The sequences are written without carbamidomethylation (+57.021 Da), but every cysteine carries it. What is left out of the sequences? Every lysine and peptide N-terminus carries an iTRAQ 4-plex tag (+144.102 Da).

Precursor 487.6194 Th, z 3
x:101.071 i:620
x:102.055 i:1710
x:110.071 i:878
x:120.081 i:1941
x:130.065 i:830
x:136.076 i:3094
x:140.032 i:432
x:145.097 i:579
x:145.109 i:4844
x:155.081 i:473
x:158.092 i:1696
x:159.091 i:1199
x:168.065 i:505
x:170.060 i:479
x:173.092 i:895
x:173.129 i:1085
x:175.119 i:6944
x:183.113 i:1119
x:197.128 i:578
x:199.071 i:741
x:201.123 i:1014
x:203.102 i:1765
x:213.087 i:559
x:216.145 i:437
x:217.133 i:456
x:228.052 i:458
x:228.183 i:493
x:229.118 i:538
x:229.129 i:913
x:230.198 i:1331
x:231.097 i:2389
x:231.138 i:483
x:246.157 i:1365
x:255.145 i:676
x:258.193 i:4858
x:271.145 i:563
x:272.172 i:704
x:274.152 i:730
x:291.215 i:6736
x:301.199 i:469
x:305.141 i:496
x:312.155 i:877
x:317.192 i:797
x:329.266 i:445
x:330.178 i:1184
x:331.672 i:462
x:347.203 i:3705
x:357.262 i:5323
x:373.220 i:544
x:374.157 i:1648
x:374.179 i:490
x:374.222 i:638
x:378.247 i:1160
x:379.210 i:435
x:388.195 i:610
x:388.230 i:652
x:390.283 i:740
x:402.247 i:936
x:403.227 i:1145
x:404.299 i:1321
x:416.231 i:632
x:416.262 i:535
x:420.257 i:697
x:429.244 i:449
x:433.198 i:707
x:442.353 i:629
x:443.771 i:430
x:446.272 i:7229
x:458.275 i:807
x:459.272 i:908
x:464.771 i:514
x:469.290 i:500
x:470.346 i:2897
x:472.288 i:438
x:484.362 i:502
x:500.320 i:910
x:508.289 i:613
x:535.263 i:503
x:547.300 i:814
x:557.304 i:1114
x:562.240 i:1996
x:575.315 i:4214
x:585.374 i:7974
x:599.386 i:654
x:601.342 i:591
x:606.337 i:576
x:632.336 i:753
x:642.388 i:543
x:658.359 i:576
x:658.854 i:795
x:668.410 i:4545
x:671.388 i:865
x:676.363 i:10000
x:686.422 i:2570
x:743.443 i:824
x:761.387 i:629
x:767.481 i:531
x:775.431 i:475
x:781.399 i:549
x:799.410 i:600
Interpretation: LVIDTVTEVTAR 0.99
Mods: only the fixed ones; Elemental formula: C61[13C]3H113N16[15N]O21; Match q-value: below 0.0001; Residues whose order the peaks leave open: none
Peak labels:
imm(E)	102.055
internal TA-CO	145.097
whole tag	145.109
internal TA-H2O	155.081
y1-NH3	158.092
internal TA	173.092
internal TV-CO	173.129
y1	175.119
internal TV-H2O	183.113
internal TV	201.123
internal TE-CO	203.102
internal TE-H2O	213.087
internal ID	229.118
y2-NH3	229.129
a1	230.198
internal TE	231.097
y2	246.157
b1	258.193
a2	329.266
y3-NH3	330.178
y3	347.203
b2	357.262
y7-H2O++	379.210
y4-NH3	429.244
a3	442.353
y4	446.272
b3	470.346
y5-H2O	557.304
y5	575.315
b4	585.374
b5-H2O	668.410
y6	676.363
b5	686.422
b6-H2O	767.481
y7	775.431

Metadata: The sample is from Mus musculus. Sample conditions: material: sperm; itraq mix: Cmtm4 knockout and wild type. Digestion protease: trypsin. Acquisition instrument: Q Exactive.